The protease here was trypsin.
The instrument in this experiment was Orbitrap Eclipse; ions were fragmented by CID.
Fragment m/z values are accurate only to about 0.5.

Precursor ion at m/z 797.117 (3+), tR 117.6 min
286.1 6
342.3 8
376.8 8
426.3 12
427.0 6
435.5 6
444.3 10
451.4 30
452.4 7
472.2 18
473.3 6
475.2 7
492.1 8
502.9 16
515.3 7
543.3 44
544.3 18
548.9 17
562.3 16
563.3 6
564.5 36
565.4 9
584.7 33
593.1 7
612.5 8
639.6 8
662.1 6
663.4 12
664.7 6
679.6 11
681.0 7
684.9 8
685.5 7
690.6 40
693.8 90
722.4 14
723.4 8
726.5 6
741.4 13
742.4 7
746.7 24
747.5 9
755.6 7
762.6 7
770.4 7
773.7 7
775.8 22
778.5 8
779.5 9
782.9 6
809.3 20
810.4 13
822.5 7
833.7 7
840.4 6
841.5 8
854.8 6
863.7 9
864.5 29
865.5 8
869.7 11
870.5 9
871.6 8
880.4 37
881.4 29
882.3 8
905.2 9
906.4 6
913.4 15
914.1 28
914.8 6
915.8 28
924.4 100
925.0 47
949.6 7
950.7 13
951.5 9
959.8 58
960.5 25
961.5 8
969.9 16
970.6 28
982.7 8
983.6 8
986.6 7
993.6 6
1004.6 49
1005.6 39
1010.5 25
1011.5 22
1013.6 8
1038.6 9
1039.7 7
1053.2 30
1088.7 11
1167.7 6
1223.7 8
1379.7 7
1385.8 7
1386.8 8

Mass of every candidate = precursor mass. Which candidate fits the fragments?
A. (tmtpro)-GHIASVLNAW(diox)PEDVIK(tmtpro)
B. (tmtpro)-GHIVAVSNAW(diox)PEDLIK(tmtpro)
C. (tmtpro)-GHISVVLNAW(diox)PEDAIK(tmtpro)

Choice A ((tmtpro)-GHIASVLNAW(diox)PEDVIK(tmtpro)).

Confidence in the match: 90%
Peak labels: y1 +K(tmtpro) = 451.4, y2 +I = 564.5, y3 +V = 663.4, y4 +D = 778.5, y6 +PE = 1004.6, y6(2+) = 502.9, b3 +(tmtpro)-GHI = 612.5, b4(2+) +A = 342.3, b5 +S = 770.4, b6 +V = 869.7, b6(2+) = 435.5, b7 +L = 982.7, b7(2+) = 492.1, b8(2+) +N = 548.9, b9 +A = 1167.7, b9(2+) = 584.7, b10 +W(diox) = 1385.8, b10(2+) = 693.8, b14(2+) = 913.4, y6-18 = 986.6, y1 isotope = 452.4, y2 isotope = 565.4, y6 isotope = 1005.6